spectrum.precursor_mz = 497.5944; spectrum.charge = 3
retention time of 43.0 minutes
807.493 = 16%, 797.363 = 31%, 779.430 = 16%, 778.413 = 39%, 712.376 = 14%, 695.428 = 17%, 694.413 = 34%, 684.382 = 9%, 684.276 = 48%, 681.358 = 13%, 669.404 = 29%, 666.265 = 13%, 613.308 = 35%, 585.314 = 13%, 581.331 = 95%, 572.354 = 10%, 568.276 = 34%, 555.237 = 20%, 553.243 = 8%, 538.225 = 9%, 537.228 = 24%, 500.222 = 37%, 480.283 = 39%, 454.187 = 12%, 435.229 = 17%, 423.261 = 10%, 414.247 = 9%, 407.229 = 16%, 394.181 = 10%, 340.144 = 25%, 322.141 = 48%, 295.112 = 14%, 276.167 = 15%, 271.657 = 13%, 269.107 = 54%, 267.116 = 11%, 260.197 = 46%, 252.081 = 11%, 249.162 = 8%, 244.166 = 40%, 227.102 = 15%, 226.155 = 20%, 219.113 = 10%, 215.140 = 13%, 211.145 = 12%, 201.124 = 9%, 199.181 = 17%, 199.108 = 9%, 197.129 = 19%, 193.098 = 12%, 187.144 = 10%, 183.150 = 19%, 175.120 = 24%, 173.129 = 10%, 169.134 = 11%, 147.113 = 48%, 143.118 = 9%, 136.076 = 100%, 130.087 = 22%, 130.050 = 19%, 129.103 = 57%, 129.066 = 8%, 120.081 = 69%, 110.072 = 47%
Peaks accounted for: [(147.113, "y1 +K"), (260.197, "y2 +L"), (423.261, "y3 +Y"), (480.283, "y4 +G"), (581.331, "y5 +T"), (694.413, "y6 +I"), (807.493, "y7 +L"), (269.107, "b2 +MH"), (340.144, "b3 +A"), (454.187, "b4 +N"), (555.237, "b5 +T"), (684.276, "b6 +E"), (797.363, "b7 +L"), (129.103, "y1-18"), (130.087, "y1-17"), (537.228, "b5-18"), (666.265, "b6-18"), (187.144, "internal IT-28"), (197.129, "internal IT-18"), (215.140, "internal IT"), (322.141, "internal TGY"), (110.072, "imm(H)"), (136.076, "imm(Y)")]
Possible peptides:
* MHANTELITGYLK 99%
Modifications: none | Theoretical neutral mass: 1489.7599 Da | Bond coverage: 11 of 12 | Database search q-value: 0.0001

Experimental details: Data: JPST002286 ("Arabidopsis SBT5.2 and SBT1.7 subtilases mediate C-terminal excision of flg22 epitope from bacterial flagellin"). Sample details: organism: Arabidopsis thaliana; strain: Columbia; material: submerged culture medium; genotype: wild type; medium: B5 liquid medium with 1% sucrose; extract: Lys-C/trypsin digest. Digestion: trypsin. Spectra were recorded on Q Exactive using HCD fragmentation.